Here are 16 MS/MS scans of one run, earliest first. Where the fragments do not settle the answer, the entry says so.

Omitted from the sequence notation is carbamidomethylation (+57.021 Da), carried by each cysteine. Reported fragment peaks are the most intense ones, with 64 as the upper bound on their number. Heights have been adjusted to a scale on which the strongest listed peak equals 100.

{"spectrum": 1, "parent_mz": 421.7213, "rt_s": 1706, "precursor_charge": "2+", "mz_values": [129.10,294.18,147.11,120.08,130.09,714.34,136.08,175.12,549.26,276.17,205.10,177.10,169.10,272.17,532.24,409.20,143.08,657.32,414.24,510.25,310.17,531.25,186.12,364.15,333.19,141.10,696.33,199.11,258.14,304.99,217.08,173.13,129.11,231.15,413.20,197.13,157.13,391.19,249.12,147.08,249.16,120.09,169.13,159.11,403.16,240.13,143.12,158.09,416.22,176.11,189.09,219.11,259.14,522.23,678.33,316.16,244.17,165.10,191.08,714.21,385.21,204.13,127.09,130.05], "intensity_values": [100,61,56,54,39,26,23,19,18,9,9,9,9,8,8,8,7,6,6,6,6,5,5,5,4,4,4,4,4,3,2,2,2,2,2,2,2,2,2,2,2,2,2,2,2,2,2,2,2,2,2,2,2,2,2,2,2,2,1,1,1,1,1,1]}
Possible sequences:
  KGFTDFK (confident)
Assigned peaks:
| m/z | ion |
|---|---|
| 120.08 | F immonium |
| 129.10 | y1-H2O |
| 130.09 | y1-NH3 |
| 147.11 | y1 |
| 169.10 | b2-NH3 |
| 177.10 | internal GF-CO |
| 186.12 | b2 |
| 189.09 | internal TD-CO |
| 205.10 | internal GF |
| 217.08 | internal TD |
| 249.12 | internal FT |
| 276.17 | y2-H2O |
| 294.18 | y2 |
| 316.16 | b3-NH3 |
| 333.19 | b3 |
| 364.15 | internal FTD |
| 391.19 | y3-H2O |
| 409.20 | y3 |
| 413.20 | prec-NH3++ |
| 416.22 | b4-H2O |
| 510.25 | y4 |
| 531.25 | b5-H2O |
| 532.24 | b5-NH3 |
| 549.26 | b5 |
| 657.32 | y5 |
| 678.33 | b6-H2O |
| 696.33 | b6 |
| 714.34 | y6 |

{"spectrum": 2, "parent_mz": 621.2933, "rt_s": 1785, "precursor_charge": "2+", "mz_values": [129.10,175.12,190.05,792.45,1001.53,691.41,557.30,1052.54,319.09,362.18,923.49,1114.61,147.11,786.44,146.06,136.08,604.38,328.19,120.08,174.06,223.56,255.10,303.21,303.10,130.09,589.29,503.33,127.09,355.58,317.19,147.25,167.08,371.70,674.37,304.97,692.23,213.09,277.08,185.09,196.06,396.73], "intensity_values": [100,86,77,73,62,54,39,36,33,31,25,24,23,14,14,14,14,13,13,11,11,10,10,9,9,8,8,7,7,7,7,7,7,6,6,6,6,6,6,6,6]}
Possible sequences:
  [+42.0106]-M[+15.9949]EMTSTSLKR (confident)
Assigned peaks:
| m/z | ion |
|---|---|
| 175.12 | y1 |
| 190.05 | b1 |
| 255.10 | b2-CH4SO |
| 303.21 | y2 |
| 319.09 | b2 |
| 396.73 | y7++ |
| 503.33 | y4 |
| 589.29 | prec-CH4SO++ |
| 604.38 | y5 |
| 674.37 | y6-NH3 |
| 691.41 | y6 |
| 792.45 | y7 |
| 923.49 | y8 |
| 1052.54 | y9 |
Likely co-fragmented peptide: KLSQLQVEAAR (2+), giving y3 317.19, y7 786.44, y9 1001.53, y10 1114.61

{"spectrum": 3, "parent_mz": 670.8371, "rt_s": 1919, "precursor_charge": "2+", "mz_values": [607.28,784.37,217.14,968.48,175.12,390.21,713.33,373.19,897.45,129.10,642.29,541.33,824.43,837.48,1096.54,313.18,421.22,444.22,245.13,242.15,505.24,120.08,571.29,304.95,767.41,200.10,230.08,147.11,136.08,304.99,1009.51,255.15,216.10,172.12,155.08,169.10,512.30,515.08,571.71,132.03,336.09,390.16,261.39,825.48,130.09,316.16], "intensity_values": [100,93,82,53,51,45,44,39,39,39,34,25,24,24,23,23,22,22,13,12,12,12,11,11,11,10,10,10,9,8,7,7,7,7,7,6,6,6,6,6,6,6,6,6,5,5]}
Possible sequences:
  MLQALAAHDAGSR (confident)
Assigned peaks:
| m/z | ion |
|---|---|
| 175.12 | y1 |
| 200.10 | internal QA |
| 216.10 | internal AGS |
| 217.14 | a2 |
| 242.15 | internal LQ |
| 245.13 | b2 |
| 313.18 | internal LQA |
| 373.19 | b3 |
| 390.21 | y4 |
| 444.22 | b4 |
| 505.24 | y5 |
| 642.29 | y6 |
| 713.33 | y7 |
| 784.37 | y8 |
| 897.45 | y9 |
| 968.48 | y10 |
| 1096.54 | y11 |
Likely co-fragmented peptide: FGQGGAGPVGGQGPR (2+), giving y6 571.29, y8 767.41, y9 824.43, y12 1009.51

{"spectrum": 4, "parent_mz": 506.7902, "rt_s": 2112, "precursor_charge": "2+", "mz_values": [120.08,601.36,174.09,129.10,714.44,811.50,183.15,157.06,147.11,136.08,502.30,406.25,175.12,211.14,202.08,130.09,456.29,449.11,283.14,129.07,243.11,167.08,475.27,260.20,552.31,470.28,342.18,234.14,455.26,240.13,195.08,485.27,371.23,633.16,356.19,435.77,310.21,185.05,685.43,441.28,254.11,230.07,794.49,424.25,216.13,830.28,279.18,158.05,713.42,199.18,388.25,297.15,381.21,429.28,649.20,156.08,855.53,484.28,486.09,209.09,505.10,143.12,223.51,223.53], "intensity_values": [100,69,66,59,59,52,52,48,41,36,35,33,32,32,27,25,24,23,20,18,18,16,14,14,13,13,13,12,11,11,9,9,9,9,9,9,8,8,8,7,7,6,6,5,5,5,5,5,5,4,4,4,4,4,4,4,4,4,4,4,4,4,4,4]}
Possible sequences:
  NSPLVNQLK (confident)
Assigned peaks:
| m/z | ion |
|---|---|
| 129.10 | y1-H2O |
| 130.09 | y1-NH3 |
| 147.11 | y1 |
| 174.09 | a2 |
| 185.05 | b2-NH3 |
| 202.08 | b2 |
| 260.20 | y2 |
| 310.21 | internal PLV |
| 342.18 | internal VNQ |
| 356.19 | internal NQL |
| 371.23 | y3-NH3 |
| 388.25 | y3 |
| 406.25 | y7++ |
| 424.25 | internal PLVN |
| 455.26 | internal LVNQ |
| 485.27 | y4-NH3 |
| 502.30 | y4 |
| 552.31 | internal PLVNQ |
| 601.36 | y5 |
| 714.44 | y6 |
| 811.50 | y7 |

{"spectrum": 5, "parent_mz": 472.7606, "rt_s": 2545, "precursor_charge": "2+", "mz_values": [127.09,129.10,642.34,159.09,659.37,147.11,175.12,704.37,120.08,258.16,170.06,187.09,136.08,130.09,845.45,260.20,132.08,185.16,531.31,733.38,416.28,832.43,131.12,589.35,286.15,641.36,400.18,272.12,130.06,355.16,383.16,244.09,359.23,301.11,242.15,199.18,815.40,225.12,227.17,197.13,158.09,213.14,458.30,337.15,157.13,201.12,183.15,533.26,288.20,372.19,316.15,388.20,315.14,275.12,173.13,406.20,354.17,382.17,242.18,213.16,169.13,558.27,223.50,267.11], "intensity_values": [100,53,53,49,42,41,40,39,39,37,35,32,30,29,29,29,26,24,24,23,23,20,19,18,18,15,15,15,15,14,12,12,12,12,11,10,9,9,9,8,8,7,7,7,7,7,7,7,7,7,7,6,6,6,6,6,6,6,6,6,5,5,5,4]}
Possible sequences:
  VWQDGVLK (confident)
Assigned peaks:
| m/z | ion |
|---|---|
| 129.10 | y1-H2O |
| 130.09 | y1-NH3 |
| 147.11 | y1 |
| 159.09 | W immonium |
| 242.18 | y2-H2O |
| 258.16 | a2 |
| 260.20 | y2 |
| 272.12 | internal DGV |
| 286.15 | b2 |
| 301.11 | internal QDG |
| 400.18 | internal QDGV |
| 416.28 | y4 |
| 531.31 | y5 |
| 641.36 | y6-H2O |
| 642.34 | y6-NH3 |
| 659.37 | y6 |
| 845.45 | y7 |

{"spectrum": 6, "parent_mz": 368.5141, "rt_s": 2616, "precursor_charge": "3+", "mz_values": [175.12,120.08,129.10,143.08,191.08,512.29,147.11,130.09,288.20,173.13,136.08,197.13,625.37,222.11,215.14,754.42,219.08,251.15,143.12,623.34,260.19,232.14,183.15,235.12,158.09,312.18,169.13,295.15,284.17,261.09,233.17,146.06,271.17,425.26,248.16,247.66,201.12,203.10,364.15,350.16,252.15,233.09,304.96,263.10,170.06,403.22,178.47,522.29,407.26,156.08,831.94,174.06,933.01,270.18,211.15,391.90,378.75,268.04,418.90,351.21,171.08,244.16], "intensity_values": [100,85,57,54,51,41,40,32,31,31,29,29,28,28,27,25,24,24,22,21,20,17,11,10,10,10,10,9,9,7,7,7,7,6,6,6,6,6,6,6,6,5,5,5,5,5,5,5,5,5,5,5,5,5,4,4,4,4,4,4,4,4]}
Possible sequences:
  MSMEISIHR (confident)
Assigned peaks:
| m/z | ion |
|---|---|
| 158.09 | y1-NH3 |
| 175.12 | y1 |
| 191.08 | a2 |
| 219.08 | b2 |
| 295.15 | y2-NH3 |
| 312.18 | y2 |
| 425.26 | y3 |
| 512.29 | y4 |
| 625.37 | y5 |
| 754.42 | y6 |

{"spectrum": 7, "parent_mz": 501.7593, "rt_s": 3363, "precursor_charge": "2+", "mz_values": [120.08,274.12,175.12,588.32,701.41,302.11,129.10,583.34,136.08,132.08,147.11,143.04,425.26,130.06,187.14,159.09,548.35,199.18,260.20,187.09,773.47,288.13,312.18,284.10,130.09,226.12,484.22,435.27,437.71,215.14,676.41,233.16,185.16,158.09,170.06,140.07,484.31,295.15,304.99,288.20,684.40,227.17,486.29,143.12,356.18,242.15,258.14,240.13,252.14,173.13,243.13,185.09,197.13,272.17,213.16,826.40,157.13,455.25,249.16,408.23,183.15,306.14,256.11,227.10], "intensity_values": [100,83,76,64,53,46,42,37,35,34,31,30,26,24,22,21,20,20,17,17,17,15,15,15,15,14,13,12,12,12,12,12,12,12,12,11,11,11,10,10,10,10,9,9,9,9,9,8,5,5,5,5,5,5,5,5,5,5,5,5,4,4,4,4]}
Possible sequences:
  DWLYLHR (confident)
Assigned peaks:
| m/z | ion |
|---|---|
| 136.08 | Y immonium |
| 158.09 | y1-NH3 |
| 159.09 | W immonium |
| 175.12 | y1 |
| 274.12 | a2 |
| 284.10 | b2-H2O |
| 295.15 | y2-NH3 |
| 302.11 | b2 |
| 312.18 | y2 |
| 408.23 | y3-NH3 |
| 425.26 | y3 |
| 588.32 | y4 |
| 701.41 | y5 |

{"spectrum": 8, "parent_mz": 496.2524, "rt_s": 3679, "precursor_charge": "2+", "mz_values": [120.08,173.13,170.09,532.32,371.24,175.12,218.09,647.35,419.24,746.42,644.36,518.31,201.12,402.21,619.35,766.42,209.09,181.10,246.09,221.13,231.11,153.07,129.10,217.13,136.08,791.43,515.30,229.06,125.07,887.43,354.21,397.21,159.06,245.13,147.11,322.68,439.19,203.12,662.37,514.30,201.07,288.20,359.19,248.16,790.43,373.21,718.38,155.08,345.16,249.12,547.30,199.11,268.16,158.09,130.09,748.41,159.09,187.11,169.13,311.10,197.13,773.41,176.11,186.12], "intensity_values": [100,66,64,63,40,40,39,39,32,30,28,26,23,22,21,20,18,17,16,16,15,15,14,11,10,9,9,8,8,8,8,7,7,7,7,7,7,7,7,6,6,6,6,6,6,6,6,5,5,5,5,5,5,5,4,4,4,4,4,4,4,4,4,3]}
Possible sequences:
  NMVDIPFR (confident)
Assigned peaks:
| m/z | ion |
|---|---|
| 120.08 | F immonium |
| 158.09 | y1-NH3 |
| 175.12 | y1 |
| 217.13 | internal PF-CO |
| 218.09 | a2 |
| 229.06 | b2-NH3 |
| 245.13 | internal PF |
| 246.09 | b2 |
| 345.16 | b3 |
| 402.21 | y3-NH3 |
| 419.24 | y3 |
| 515.30 | y4-NH3 |
| 532.32 | y4 |
| 647.35 | y5 |
| 746.42 | y6 |

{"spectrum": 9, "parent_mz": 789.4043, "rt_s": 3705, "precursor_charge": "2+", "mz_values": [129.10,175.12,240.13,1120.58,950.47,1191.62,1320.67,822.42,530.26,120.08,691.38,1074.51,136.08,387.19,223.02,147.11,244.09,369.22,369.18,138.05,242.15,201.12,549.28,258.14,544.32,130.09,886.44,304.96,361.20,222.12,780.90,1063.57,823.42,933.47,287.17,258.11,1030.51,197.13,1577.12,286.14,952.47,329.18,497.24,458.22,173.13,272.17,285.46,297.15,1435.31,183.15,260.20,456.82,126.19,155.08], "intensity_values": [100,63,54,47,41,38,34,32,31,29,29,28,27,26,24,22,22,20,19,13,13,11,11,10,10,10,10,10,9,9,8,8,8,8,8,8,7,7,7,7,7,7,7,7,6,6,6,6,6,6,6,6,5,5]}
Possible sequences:
  EKEAGLQMFGQLAR (confident)
Assigned peaks:
| m/z | ion |
|---|---|
| 120.08 | F immonium |
| 175.12 | y1 |
| 240.13 | b2-H2O |
| 242.15 | internal LQ |
| 258.11 | internal EAG |
| 258.14 | b2 |
| 329.18 | internal KEA |
| 369.18 | b3-H2O |
| 387.19 | b3 |
| 458.22 | b4 |
| 497.24 | b5-H2O |
| 544.32 | y5 |
| 691.38 | y6 |
| 780.90 | prec-NH3++ |
| 822.42 | y7 |
| 933.47 | y8-NH3 |
| 950.47 | y8 |
| 1063.57 | y9 |
| 1120.58 | y10 |
| 1191.62 | y11 |
| 1320.67 | y12 |

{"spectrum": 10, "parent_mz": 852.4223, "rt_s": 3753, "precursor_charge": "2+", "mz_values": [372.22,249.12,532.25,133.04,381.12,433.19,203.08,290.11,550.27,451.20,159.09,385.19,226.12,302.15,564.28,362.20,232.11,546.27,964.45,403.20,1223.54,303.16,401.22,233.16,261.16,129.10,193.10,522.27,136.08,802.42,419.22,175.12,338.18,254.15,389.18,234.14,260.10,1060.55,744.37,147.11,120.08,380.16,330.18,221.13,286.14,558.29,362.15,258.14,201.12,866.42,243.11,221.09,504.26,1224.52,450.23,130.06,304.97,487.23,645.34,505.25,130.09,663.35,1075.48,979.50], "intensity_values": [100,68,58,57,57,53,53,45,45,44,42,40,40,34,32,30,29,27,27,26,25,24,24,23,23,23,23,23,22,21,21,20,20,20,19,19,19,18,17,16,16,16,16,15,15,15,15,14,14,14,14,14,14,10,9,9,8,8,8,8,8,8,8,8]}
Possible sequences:
  DPAEALQLPM[+15.9949]GYVQR (possible)
Assigned peaks:
| m/z | ion |
|---|---|
| 136.08 | Y immonium |
| 175.12 | y1 |
| 802.42 | y7-CH4SO |
| 866.42 | y7 |
| 979.50 | y8 |
Likely co-fragmented peptide: GYCVMQGYWGEPQK (2+), giving y1 147.11, b2 221.09, y3 372.22, b3 381.12, y5 558.29, y6 744.37, y8 964.45

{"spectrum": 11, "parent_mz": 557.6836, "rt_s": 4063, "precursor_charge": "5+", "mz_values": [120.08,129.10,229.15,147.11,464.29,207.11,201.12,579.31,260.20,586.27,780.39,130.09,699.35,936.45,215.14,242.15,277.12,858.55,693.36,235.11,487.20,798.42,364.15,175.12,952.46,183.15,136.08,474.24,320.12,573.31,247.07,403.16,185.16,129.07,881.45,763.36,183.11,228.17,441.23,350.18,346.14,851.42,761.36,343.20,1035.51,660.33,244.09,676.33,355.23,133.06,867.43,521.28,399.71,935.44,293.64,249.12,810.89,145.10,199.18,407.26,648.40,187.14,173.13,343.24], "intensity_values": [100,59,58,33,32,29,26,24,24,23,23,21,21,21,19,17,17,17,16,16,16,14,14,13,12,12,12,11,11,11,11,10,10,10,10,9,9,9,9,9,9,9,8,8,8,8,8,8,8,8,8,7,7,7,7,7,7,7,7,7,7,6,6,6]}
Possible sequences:
  VKDMVSFEVPDHHVLVTASNDGFIK (confident)
Assigned peaks:
| m/z | ion |
|---|---|
| 120.08 | F immonium |
| 129.10 | y1-H2O |
| 130.09 | y1-NH3 |
| 147.11 | y1 |
| 173.13 | internal VT-CO |
| 183.11 | internal VT-H2O |
| 201.12 | internal VT |
| 207.11 | internal SF-CO |
| 228.17 | b2 |
| 235.11 | internal SF |
| 247.07 | internal DM |
| 249.12 | internal FE-CO |
| 260.20 | y2 |
| 277.12 | internal FE |
| 320.12 | internal DGF |
| 343.20 | b3 |
| 346.14 | internal DMV |
| 364.15 | internal SFE |
| 407.26 | y3 |
| 464.29 | y4 |
| 474.24 | b4 |
| 487.20 | internal PDHH |
| 573.31 | b5 |
| 579.31 | y5 |
| 586.27 | internal PDHHV |
| 676.33 | y6-NH3 |
| 693.36 | y6 |
| 699.35 | internal PDHHVL |
| 761.36 | b13++ |
| 763.36 | y7-NH3 |
| 780.39 | y7 |
| 810.89 | b14++ |
| 851.42 | y8 |
| 867.43 | b15++ |
| 935.44 | y9-NH3 |
| 936.45 | b8 |
| 952.46 | y9 |
| 1035.51 | b9 |

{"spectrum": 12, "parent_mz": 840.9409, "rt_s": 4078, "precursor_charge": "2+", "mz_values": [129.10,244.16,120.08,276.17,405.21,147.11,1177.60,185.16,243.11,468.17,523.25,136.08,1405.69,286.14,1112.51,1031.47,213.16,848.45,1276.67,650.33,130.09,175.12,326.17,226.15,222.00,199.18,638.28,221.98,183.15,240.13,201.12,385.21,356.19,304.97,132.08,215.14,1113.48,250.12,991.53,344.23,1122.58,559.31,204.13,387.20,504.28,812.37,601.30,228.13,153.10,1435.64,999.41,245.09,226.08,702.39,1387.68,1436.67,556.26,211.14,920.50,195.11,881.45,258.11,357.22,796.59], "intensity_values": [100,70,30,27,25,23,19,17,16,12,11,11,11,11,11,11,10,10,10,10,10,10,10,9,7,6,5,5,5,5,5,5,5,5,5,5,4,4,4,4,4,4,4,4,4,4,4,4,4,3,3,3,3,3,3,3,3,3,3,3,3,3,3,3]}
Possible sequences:
  FKEVGEAFTILSDPK (confident)
Assigned peaks:
| m/z | ion |
|---|---|
| 120.08 | F immonium |
| 129.10 | y1-H2O |
| 130.09 | y1-NH3 |
| 147.11 | y1 |
| 226.15 | y2-H2O |
| 244.16 | y2 |
| 258.11 | internal GEA |
| 276.17 | b2 |
| 286.14 | internal EVG |
| 387.20 | b3-H2O |
| 405.21 | b3 |
| 504.28 | b4 |
| 559.31 | y5 |
| 920.50 | y8 |
| 991.53 | y9 |
| 1122.58 | b10 |
| 1177.60 | y11 |
| 1276.67 | y12 |

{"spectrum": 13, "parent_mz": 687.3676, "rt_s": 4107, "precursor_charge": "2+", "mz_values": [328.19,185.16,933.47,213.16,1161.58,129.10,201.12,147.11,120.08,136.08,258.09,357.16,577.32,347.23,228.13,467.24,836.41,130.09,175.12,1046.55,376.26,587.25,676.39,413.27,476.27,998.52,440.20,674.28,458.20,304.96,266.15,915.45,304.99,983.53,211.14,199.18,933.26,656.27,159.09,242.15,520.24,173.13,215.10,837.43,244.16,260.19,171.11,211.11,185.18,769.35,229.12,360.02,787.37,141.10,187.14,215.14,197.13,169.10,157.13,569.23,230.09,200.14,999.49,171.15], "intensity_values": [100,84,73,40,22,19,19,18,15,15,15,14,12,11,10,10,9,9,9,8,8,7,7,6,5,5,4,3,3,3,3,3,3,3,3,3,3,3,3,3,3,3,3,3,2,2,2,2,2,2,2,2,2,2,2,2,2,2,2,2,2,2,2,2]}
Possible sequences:
  LVDLPCVTESLK (confident)
Assigned peaks:
| m/z | ion |
|---|---|
| 129.10 | y1-H2O |
| 130.09 | y1-NH3 |
| 147.11 | y1 |
| 173.13 | internal VT-CO |
| 185.16 | a2 |
| 201.12 | internal VT |
| 211.14 | internal LP |
| 213.16 | b2 |
| 215.10 | internal VD |
| 229.12 | internal DL |
| 230.09 | internal PC-CO |
| 258.09 | internal PC |
| 260.19 | y2 |
| 328.19 | b3 |
| 347.23 | y3 |
| 357.16 | internal PCV |
| 458.20 | internal PCVT |
| 467.24 | y8++ |
| 476.27 | y4 |
| 577.32 | y5 |
| 587.25 | internal PCVTE |
| 674.28 | internal PCVTES |
| 676.39 | y6 |
| 836.41 | y7 |
| 933.47 | y8 |
| 1046.55 | y9 |
| 1161.58 | y10 |

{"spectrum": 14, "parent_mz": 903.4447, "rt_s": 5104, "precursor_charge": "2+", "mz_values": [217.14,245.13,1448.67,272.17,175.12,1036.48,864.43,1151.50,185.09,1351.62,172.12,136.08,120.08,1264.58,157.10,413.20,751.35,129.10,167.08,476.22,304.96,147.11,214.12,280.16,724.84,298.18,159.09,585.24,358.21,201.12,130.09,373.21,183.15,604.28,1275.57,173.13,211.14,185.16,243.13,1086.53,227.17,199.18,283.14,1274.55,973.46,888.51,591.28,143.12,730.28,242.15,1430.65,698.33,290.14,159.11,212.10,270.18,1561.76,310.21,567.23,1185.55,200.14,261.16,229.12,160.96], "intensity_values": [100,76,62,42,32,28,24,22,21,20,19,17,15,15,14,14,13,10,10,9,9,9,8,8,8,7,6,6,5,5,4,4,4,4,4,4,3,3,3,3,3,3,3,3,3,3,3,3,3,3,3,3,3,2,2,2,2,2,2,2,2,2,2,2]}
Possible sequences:
  MIIPSLDGDLFQWDR (confident)
Assigned peaks:
| m/z | ion |
|---|---|
| 120.08 | F immonium |
| 157.10 | internal PS-CO |
| 159.09 | W immonium |
| 167.08 | internal PS-H2O |
| 173.13 | internal SL-CO |
| 175.12 | y1 |
| 183.15 | internal IP-CO |
| 185.09 | internal PS |
| 199.18 | internal II-CO |
| 201.12 | internal SL |
| 211.14 | internal IP |
| 217.14 | a2 |
| 227.17 | internal II |
| 229.12 | internal LD |
| 245.13 | b2 |
| 280.16 | internal IPS-H2O |
| 290.14 | y2 |
| 298.18 | internal IPS |
| 358.21 | b3 |
| 413.20 | internal PSLD |
| 476.22 | y3 |
| 604.28 | y4 |
| 724.84 | y12++ |
| 751.35 | y5 |
| 864.43 | y6 |
| 1036.48 | y8 |
| 1151.50 | y9 |
| 1264.58 | y10 |
| 1351.62 | y11 |
| 1448.67 | y12 |
| 1561.76 | y13 |

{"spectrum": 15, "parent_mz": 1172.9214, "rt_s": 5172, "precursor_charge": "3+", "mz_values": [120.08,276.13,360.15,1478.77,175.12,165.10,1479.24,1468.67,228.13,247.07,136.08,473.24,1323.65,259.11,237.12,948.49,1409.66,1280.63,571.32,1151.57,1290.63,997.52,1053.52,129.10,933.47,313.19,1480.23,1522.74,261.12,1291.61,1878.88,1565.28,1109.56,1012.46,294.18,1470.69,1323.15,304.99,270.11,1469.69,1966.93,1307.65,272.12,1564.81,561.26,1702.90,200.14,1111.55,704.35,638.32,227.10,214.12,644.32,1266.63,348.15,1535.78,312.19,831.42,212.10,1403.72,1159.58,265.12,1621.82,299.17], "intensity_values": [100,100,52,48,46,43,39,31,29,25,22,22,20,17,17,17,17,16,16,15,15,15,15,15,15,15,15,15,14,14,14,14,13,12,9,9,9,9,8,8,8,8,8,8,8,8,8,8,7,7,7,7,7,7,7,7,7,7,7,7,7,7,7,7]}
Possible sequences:
  FQLGDPTLNALEIWGAEYQESNALLLRPSDR (possible)
Assigned peaks:
| m/z | ion |
|---|---|
| 120.08 | F immonium |
| 136.08 | Y immonium |
| 175.12 | y1 |
| 259.11 | b2-NH3 |
| 270.11 | internal GDP |
| 276.13 | b2 |
| 294.18 | internal PTL-H2O |
| 299.17 | internal QLG |
| 312.19 | internal PTL |
| 360.15 | y3-NH3 |
| 561.26 | b5 |
| 831.42 | y14++ |
| 1109.56 | y19++ |
| 1323.15 | y23++ |
| 1323.65 | y23++ 13C |
| 1478.77 | y26++ |
| 1564.81 | y28++ |

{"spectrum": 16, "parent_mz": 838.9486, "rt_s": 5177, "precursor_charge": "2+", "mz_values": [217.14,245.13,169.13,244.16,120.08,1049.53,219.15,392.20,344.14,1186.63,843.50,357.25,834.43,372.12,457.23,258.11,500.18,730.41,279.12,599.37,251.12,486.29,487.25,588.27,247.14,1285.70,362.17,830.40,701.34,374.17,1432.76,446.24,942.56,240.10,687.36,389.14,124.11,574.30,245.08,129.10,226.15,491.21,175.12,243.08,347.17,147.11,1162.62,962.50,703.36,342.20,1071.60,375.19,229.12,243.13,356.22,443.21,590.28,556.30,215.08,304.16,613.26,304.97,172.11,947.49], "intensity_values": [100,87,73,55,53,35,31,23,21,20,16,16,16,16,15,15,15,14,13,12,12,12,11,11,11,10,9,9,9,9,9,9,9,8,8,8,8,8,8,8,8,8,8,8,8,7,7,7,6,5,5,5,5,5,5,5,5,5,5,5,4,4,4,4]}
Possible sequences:
  IMFVDEVLMIELPK (confident)
Assigned peaks:
| m/z | ion |
|---|---|
| 120.08 | F immonium |
| 129.10 | y1-H2O |
| 147.11 | y1 |
| 217.14 | a2 |
| 219.15 | internal FV-CO |
| 226.15 | y2-H2O |
| 229.12 | internal EV |
| 243.13 | internal IE |
| 244.16 | y2 |
| 245.08 | internal DE |
| 245.13 | b2 |
| 247.14 | internal FV |
| 251.12 | internal MF-CO |
| 279.12 | internal MF |
| 342.20 | internal EVL |
| 344.14 | internal VDE |
| 356.22 | internal IEL |
| 357.25 | y3 |
| 362.17 | internal FVD |
| 374.17 | internal MIE |
| 392.20 | b3 |
| 443.21 | internal VDEV |
| 457.23 | internal DEVL |
| 486.29 | y4 |
| 487.25 | internal LMIE |
| 491.21 | internal FVDE |
| 599.37 | y5 |
| 730.41 | y6 |
| 843.50 | y7 |
| 942.56 | y8 |
| 947.49 | b8 |
| 1071.60 | y9 |
| 1186.63 | y10 |
| 1285.70 | y11 |
| 1432.76 | y12 |

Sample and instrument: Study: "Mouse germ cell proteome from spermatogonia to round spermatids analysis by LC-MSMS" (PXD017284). Material from Mus musculus was analysed. Lysis in urea/thiourea/SDS buffer, DTT reduction, IAM alkylation, trypsin digestion; high-pH reversed-phase fractionation into five fractions; Ultimate 3000 nanoLC with Q Exactive HF data-dependent MS/MS. Experimental condition: material: male germ cells; fraction: fraction 3. The protease used was trypsin. Instrument: Q Exactive HF; fragmentation: HCD.